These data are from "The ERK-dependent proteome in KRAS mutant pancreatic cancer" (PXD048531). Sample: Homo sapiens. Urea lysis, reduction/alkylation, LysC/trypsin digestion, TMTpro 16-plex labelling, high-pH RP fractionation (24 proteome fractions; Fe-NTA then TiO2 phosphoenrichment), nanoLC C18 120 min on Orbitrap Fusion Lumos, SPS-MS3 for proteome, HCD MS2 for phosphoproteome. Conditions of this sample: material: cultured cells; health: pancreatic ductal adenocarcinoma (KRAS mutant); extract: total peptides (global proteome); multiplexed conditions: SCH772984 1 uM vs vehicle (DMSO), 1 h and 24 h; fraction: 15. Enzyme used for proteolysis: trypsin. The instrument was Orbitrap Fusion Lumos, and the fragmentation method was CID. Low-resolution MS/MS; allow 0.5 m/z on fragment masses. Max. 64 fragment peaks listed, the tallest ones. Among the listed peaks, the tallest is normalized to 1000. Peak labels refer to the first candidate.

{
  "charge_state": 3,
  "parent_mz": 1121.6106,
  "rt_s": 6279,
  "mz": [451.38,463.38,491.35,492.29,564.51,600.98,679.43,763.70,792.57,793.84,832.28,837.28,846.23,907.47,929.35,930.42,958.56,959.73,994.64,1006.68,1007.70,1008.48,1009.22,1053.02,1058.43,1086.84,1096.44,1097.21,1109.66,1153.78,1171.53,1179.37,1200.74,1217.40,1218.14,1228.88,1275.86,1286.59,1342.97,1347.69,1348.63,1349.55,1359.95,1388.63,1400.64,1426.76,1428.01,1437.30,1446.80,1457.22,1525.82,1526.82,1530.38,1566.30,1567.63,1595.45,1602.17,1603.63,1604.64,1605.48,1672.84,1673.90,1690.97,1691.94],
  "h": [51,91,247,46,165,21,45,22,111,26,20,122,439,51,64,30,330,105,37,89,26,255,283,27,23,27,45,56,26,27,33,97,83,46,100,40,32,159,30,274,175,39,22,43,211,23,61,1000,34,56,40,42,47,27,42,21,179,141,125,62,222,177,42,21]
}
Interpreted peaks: 451.38: y1, 463.38: a1, 491.35: b1, 492.29: b1 M+1, 564.51: y2, 679.43: y3, 792.57: y4, 837.28: y12 2+, 846.23: b9 2+, 907.47: y5, 929.35: b5, 930.42: b5 M+1, 958.56: y20 3+, 1006.68: y6, 1007.70: y6 M+1, 1008.48: b12 2+, 1058.43: b6, 1171.53: b7, 1179.37: b15 2+, 1218.14: y16 2+, 1228.88: b16 2+, 1286.59: b17 2+, 1342.97: b18 2+, 1347.69: y9, 1348.63: y9 M+1, 1388.63: y19 2+, 1400.64: b19 2+, 1446.80: y10, 1672.84: y12 or b9-H2O, 1690.97: b9, 1691.94: b9 M+1
Suggested sequence: [TMTpro]-WPPEDEISK[TMTpro]PEVPEDVDLDLK[TMTpro]
Posterior probability: 0.99
Could also be: n/a
PTMs: a TMTpro tag on the N-terminus, a TMTpro tag on K9 and a TMTpro tag on K21
Molecular formula: C134[13C]21H243N27[15N]6O48
Matched intensity: 55%
Bonds covered: 14 of 20
Protein match: LIM domain and actin-binding protein 1 (LIMA1, Q9UHB6)
Protein positions: 556-576
Species: Homo sapiens